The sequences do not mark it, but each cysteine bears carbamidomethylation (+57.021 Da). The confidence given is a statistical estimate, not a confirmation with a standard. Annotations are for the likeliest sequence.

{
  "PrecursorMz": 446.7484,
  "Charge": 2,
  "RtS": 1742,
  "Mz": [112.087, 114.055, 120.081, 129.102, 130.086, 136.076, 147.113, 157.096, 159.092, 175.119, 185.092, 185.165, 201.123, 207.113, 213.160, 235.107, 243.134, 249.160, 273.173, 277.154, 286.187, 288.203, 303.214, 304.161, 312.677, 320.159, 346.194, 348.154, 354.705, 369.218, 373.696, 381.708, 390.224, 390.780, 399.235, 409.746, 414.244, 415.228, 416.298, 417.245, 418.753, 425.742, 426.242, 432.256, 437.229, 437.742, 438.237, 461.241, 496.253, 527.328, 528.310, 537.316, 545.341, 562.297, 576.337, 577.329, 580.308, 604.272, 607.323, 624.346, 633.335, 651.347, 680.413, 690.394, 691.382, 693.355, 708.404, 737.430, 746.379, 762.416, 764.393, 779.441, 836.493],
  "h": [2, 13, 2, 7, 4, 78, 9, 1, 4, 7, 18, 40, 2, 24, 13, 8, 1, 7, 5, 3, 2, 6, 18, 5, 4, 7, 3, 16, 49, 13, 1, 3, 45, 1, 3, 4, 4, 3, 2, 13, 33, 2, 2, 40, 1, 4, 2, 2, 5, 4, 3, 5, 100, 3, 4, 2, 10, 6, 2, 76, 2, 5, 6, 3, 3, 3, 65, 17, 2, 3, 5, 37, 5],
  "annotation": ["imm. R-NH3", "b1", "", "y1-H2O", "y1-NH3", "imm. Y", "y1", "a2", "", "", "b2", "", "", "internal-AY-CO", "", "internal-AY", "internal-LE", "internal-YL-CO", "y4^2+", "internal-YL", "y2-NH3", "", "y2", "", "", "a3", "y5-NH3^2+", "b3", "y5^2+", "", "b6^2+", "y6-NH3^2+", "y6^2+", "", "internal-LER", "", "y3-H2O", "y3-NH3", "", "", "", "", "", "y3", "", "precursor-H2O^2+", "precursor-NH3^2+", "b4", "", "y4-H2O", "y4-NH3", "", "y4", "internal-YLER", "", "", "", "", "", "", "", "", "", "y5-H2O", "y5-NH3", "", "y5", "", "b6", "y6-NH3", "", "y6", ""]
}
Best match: (ac)-AAYLERK
Confidence in the match: fairly confident
Molecular formula: C40H65N11O12 | Theoretical neutral mass: 891.4814 Da | Precursor mass error: +0.9 ppm | Matched intensity: 66%

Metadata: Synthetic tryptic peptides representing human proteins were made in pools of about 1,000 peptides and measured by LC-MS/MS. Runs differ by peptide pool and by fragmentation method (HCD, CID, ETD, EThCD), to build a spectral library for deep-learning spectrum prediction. Recorded for this sample: run type: standard; material: synthetic tryptic peptide pool. The mass spectrometer used was Orbitrap Fusion ETD, with HCD as the fragmentation method. Material: synthetic peptides.